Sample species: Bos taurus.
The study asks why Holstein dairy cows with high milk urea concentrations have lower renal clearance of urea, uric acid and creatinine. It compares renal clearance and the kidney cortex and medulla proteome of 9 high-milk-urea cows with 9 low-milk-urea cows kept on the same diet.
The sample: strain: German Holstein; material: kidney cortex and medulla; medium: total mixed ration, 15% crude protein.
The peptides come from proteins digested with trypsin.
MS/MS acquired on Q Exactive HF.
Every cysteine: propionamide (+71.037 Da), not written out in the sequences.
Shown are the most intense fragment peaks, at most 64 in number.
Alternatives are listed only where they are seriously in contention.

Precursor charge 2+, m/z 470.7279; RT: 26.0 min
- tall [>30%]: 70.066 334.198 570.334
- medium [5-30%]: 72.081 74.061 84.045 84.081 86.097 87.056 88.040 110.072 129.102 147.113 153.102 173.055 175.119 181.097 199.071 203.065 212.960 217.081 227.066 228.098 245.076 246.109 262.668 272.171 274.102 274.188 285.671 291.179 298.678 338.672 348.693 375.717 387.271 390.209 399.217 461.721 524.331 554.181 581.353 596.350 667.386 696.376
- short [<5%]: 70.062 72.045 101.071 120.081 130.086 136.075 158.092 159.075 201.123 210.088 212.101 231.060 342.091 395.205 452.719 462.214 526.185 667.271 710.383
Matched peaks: {"y1": 175.12, "y2": 274.19, "y3": 387.27, "y4": 524.33, "y4^2": 262.67, "y5": 581.35, "y5^2": 291.18, "y6": 696.38, "y6^2": 348.69, "y7^2": 399.22, "b2": 245.08, "b5": 554.18, "b6": 667.27, "y1-NH3": 158.09, "y7-H2O^2": 390.21, "b2-H2O": 227.07, "b3-H2O": 342.09, "a2": 217.08, "a5": 526.19, "precursor-H2O^2": 461.72, "precursor-NH3^2": 462.21, "internal TDG": 274.10, "imm(V)": 72.08, "imm(T)": 74.06, "imm(L/I)": 86.10, "imm(D)": 88.04, "imm(H)": 110.07}
Match: [Formyl]-DTDGHLVR (high)
Formula: C38H61N13O15
Theoretical neutral mass: 939.4410 Da
Error: +0.3 ppm
Measured neutral mass: 939.441 Da